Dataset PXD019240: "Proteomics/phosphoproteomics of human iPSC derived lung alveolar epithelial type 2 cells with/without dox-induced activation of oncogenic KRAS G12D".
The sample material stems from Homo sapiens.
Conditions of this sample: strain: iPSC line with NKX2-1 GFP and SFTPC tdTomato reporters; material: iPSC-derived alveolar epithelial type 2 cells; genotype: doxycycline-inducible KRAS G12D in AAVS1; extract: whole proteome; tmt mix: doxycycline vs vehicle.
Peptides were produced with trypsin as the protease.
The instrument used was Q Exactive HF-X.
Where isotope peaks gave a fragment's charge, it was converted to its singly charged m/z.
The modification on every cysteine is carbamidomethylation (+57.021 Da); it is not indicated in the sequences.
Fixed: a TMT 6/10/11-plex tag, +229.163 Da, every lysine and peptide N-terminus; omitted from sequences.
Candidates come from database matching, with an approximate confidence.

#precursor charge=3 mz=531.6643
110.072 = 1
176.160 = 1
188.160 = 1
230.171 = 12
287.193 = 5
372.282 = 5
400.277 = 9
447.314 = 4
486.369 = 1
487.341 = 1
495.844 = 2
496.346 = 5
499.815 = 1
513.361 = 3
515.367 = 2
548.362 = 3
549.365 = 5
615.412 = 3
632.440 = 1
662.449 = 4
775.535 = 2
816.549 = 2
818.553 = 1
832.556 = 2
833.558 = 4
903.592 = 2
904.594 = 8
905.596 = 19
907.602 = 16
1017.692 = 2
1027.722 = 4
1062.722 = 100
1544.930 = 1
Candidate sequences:
  KGWALLHPGR (confidence 60%)
Fragment annotation: 110.07 [immonium H] | 230.17 [whole tag]